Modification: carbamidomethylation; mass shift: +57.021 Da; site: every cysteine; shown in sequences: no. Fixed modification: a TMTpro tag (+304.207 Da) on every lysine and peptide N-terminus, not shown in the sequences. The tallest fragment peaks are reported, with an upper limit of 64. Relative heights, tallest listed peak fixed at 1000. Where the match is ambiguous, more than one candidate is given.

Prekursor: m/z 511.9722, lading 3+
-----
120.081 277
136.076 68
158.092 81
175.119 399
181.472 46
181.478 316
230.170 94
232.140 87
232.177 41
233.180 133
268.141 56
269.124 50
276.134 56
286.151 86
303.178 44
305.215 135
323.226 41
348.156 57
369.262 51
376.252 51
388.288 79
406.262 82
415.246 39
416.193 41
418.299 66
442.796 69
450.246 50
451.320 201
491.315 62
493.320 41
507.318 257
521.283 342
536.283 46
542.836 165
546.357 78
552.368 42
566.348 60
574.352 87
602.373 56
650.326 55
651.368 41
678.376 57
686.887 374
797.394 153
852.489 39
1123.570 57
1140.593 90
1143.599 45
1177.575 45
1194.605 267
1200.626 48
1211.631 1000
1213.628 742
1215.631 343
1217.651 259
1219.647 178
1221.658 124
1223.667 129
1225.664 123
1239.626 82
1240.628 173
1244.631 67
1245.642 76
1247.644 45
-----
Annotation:
120.08	imm. F
158.09	y1-NH3
175.12	y1
286.15	y2-NH3
303.18	y2
305.22	tag ion
348.16	int FEA
369.26	b1²⁺
442.80	b2²⁺
450.25	y3
507.32	b3²⁺
521.28	y4
542.84	b4²⁺
650.33	y5
797.39	y6
Assignment: KFEAFQR
Estimated confidence: 99%
Modifications: only the fixed ones
Mass error: -0.8 ppm
Precursor neutral mass: 1532.895 Da
Stretches of unproven order: none

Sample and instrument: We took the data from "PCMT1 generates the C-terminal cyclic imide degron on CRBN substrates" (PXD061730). The study covers Homo sapiens and Mus musculus. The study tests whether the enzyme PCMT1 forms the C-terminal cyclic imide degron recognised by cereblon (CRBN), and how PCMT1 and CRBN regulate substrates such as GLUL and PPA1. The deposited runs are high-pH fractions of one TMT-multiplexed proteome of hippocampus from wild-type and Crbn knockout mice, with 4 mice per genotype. Sample details: run type: fraction series; material: hippocampus; tmt channels: wild type and Crbn knockout mice (4 each); fraction: 4. The proteins underwent trypsin digestion. MS2 spectra: HCD, acquired on Orbitrap Eclipse.